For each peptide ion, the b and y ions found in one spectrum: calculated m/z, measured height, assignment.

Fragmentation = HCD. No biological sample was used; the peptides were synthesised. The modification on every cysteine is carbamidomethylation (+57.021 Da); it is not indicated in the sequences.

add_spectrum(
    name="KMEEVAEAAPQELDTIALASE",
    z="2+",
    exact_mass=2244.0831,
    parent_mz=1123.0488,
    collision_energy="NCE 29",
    msms=[(148.060, 0.06, "y1"), (235.092, 0.23, "y2"), (260.143, 0.01, "b2"), (306.130, 0.11, "y3"), (389.185, 0.04, "b3"), (419.214, 0.08, "y4"), (490.251, 0.09, "y5"), (518.228, 0.07, "b4"), (592.784, 0.02, "b11++"), (603.335, 0.02, "y6"), (617.296, 0.20, "b5"), (657.306, 0.18, "b12++"), (688.333, 0.20, "b6"), (704.383, 0.01, "y7"), (713.848, 0.11, "b13++"), (771.361, 0.10, "b14++"), (817.376, 0.21, "b7"), (821.885, 0.44, "b15++"), (878.427, 0.14, "b16++"), (888.413, 0.37, "b8"), (913.946, 0.18, "b17++"), (959.450, 1.00, "b9"), (970.488, 0.04, "b18++"), (1056.503, 0.02, "b10"), (1184.562, 0.06, "b11"), (1286.647, 0.09, "y12"), (1313.604, 0.07, "b12"), (1357.685, 0.01, "y13"), (1426.688, 0.03, "b13"), (1541.715, 0.02, "b14")]
)

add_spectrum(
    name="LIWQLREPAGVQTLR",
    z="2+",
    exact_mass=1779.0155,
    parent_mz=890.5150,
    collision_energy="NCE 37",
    msms=[(175.119, 0.54, "y1"), (227.175, 0.16, "b2"), (288.203, 0.10, "y2"), (389.251, 0.04, "y3"), (413.255, 0.07, "b3"), (517.309, 0.04, "y4"), (541.313, 0.12, "b4"), (563.820, 0.02, "y10++"), (620.362, 0.03, "y11++"), (673.399, 0.10, "y6"), (684.391, 0.04, "y12++"), (744.436, 0.04, "y7"), (777.431, 0.10, "y13++"), (810.498, 0.18, "b6"), (833.973, 0.04, "y14++"), (841.489, 1.00, "y8"), (939.541, 0.21, "b7"), (970.532, 0.39, "y9"), (1107.631, 0.03, "b9"), (1164.652, 0.13, "b10"), (1263.721, 0.15, "b11"), (1391.779, 0.06, "b12")]
)

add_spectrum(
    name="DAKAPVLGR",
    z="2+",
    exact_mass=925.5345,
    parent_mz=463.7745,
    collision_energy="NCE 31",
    msms=[(175.119, 0.03, "y1"), (187.071, 0.03, "b2"), (232.140, 0.02, "y2"), (271.176, 0.09, "y5++"), (306.695, 0.01, "y6++"), (315.166, 0.04, "b3"), (345.224, 0.03, "y3"), (370.742, 0.07, "y7++"), (386.203, 0.23, "b4"), (406.261, 0.03, "y8++"), (444.293, 0.03, "y4"), (541.346, 1.00, "y5"), (612.383, 0.55, "y6"), (740.478, 0.07, "y7")]
)

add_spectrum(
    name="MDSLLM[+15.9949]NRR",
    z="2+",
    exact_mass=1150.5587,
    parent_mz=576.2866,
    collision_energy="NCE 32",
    msms=[(175.119, 0.49, "y1"), (247.075, 0.20, "b2"), (331.220, 0.03, "y2"), (334.107, 0.24, "b3"), (353.195, 0.04, "y5++"), (445.263, 0.76, "y3"), (447.191, 0.07, "b4"), (453.253, 1.00, "y7++"), (560.275, 0.05, "b5"), (977.454, 0.07, "b8")]
)